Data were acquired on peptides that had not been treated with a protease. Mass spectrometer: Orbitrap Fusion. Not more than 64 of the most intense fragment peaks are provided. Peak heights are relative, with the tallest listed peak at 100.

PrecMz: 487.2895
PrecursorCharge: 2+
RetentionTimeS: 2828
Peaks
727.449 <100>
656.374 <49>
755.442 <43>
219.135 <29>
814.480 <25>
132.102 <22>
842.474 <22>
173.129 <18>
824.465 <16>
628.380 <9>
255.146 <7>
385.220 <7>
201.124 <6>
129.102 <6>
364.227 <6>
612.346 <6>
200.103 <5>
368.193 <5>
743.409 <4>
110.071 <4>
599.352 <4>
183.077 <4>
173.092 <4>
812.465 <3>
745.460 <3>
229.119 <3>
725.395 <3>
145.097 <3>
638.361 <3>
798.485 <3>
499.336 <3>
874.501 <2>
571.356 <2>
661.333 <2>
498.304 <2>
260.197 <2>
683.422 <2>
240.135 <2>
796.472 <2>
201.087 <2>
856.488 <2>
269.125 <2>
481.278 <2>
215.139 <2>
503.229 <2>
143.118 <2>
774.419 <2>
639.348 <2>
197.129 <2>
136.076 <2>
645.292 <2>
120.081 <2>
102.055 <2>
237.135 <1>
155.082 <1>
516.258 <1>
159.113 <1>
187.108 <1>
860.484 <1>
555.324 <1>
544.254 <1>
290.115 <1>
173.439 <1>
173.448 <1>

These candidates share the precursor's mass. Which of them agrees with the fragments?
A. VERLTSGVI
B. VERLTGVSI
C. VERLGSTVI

Choose B, VERLTGVSI.

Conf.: 99%
Ion assignments: 102.06 (imm. E) | 132.10 (y1) | 159.11 (int. VS-CO) | 187.11 (int. VS) | 197.13 (int. LT-H2O) | 201.12 (a2) | 215.14 (int. LT) | 219.14 (y2) | 229.12 (b2) | 364.23 (y7-H2O 2+) | 368.19 (b3-NH3) | 385.22 (b3) | 481.28 (b4-NH3) | 498.30 (b4) | 571.36 (a5) | 599.35 (b5) | 628.38 (a6) | 638.36 (b6-H2O) | 639.35 (b6-NH3) | 656.37 (b6) | 727.45 (y7-H2O) | 745.46 (y7) | 755.44 (b7) | 814.48 (a8) | 824.47 (b8-H2O) | 842.47 (b8) | 856.49 (y8-H2O) | 874.50 (y8)